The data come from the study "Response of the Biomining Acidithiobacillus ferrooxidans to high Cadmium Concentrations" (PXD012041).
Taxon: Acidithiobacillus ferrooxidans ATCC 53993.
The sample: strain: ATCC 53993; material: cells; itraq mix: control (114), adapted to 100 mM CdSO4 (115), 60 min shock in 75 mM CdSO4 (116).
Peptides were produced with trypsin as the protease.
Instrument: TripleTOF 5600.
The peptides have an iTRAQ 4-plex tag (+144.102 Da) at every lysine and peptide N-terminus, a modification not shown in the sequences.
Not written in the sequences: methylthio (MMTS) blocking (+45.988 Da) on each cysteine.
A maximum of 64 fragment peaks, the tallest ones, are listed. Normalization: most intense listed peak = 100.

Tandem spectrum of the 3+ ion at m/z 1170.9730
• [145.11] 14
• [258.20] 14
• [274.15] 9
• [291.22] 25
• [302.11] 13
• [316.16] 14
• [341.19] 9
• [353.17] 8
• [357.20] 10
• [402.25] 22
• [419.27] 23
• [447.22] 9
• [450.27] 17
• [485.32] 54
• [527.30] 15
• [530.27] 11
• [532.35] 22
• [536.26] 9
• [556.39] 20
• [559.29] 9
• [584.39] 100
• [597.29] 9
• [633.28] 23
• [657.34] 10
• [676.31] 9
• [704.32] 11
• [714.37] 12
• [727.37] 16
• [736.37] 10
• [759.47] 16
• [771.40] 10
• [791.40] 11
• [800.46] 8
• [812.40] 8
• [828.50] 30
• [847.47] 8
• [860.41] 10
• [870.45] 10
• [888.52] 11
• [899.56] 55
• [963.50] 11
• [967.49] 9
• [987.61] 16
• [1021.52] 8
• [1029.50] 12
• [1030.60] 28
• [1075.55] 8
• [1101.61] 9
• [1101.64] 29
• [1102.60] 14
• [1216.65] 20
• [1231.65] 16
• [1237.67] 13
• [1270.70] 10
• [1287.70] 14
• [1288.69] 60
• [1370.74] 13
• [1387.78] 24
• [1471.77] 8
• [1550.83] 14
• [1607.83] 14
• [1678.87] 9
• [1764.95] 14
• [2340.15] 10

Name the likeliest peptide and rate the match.
#1 LLNVPFAMADATTLTEAGYVGEDVENIIQK | very likely, 90%

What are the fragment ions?
| m/z | ion |
|---|---|
| 584.39 | b4+ |
| 1288.69 | y10+ |
| 899.56 | b7+ |
| 485.32 | b3+ |
| 828.50 | b6+ |
| 1030.60 | b8+ |
| 291.22 | y1+ |
| 1387.78 | y11+ |
| 419.27 | y2+ |
| 532.35 | y3+ |
| 402.25 | y2-NH3+ |
| 1216.65 | b10+ |
| 1231.65 | y9+ |
| 759.47 | y5+ |
| 987.61 | y7+ |
| 1287.70 | b11+ |
| 1607.83 | y13+ |
| 145.11 | cleaved tag |
| 1550.83 | y12+ |
| 258.20 | b1+ |
| 1102.60 | y8+ |
| 1370.74 | b12-H2O+ |
| 888.52 | y6+ |
| 1101.61 | b9+ |
| 1678.87 | y14+ |
| 1471.77 | b13-H2O+ |

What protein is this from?
ATP-dependent Clp protease ATP-binding subunit ClpX (clpX, B5EQ29), residues 134 to 163.

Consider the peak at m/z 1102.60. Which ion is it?
Ion: y8+. m/z: 1102.60. Corresponds to the last 8 residues (DVENIIQK), charge 1+.